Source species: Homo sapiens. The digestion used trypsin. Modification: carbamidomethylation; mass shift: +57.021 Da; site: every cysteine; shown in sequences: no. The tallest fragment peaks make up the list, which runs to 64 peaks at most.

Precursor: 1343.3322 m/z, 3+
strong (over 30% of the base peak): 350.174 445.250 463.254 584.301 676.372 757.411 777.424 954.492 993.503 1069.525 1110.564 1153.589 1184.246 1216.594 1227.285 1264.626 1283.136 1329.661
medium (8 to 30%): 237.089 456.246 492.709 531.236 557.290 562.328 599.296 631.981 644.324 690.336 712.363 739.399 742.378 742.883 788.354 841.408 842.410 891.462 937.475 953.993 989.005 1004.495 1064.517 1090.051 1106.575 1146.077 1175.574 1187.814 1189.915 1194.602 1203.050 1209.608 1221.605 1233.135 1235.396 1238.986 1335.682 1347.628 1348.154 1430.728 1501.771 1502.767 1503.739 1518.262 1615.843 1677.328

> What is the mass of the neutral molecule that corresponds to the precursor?
By the relation M = (m/z − 1.00728) × 3, M is 4026.975 Da.

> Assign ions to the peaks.
y2 +SM = 237.089; y3 +L = 350.174; y4 +I = 463.254; y5 +V = 562.328; y6 +N = 676.372; y7 +T = 777.424; y9 +SE = 993.503; y10 +I = 1106.575; y12 +TQ = 1335.682; b4 = 456.246; b5 +Q = 584.301; b6 +Q = 712.363; b7 +E = 841.408; b8 +I = 954.492; b9 +D = 1069.525; b10 +F = 1216.594; b11 +L = 1329.661; b12 +T = 1430.728; b13 +A = 1501.771; y4-H2O = 445.250; b8-NH3 = 937.475; b13 13C = 1502.767

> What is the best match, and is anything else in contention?
LDNLQQEIDFLTALYQAELSQMQTQISETNVILSM (confidence 0.99)

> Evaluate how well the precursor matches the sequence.
That is an error of -1.4 ppm, since the calculated m/z is 1343.3341.

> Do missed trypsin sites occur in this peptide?
No, none.

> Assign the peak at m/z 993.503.
The ion y9 accounts for m/z 993.503: the last 9 residues (SETNVILSM), charge 1+.